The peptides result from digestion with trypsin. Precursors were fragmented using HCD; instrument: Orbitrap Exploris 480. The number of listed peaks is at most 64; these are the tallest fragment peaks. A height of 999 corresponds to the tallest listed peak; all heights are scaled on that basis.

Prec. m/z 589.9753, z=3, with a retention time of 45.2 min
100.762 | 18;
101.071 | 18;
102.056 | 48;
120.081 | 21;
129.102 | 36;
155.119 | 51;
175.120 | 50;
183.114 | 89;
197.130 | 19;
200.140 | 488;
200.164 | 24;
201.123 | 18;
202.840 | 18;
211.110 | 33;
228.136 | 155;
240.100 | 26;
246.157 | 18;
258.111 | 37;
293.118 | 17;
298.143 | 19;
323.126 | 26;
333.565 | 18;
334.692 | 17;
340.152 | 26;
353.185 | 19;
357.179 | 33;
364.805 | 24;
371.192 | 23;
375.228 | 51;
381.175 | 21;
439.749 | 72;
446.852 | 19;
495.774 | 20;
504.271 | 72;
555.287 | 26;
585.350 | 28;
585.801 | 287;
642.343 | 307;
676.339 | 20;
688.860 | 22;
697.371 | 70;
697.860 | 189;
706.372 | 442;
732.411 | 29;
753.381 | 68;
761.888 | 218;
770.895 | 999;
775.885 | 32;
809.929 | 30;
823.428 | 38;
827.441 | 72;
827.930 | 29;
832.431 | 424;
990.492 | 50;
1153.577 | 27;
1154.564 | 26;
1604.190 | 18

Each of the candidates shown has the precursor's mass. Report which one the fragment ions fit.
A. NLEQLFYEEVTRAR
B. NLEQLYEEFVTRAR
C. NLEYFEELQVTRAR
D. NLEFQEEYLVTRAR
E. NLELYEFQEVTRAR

Answer B: NLEQLYEEFVTRAR. Matched b and y ion counts: 10 for A, 13 for B, 8 for C, 8 for D and 8 for E.

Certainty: 99%
Fragment annotation:
m/z 770.895: y12++
m/z 200.140: a2
m/z 706.372: y11++
m/z 642.343: y10++
m/z 585.801: y9++
m/z 761.888: b12++
m/z 697.860: y11-NH3++
m/z 228.136: b2
m/z 183.114: int(VT-H2O)
m/z 827.441: y13++
m/z 439.749: y7++
m/z 504.271: y8++
m/z 697.371: y11-H2O++
m/z 375.228: y6++
m/z 175.120: y1
m/z 102.056: E immonium
m/z 258.111: int(EQ)
m/z 357.179: b3
m/z 211.110: b2-NH3
m/z 585.350: y5-NH3
m/z 1153.577: y9-NH3
m/z 240.100: int(EQ-H2O)
m/z 340.152: b3-NH3
m/z 371.192: int(LEQ)
m/z 120.081: F immonium
m/z 353.185: int(LEQ-H2O)
m/z 201.123: int(VT)
m/z 246.157: y2
m/z 101.071: Q immonium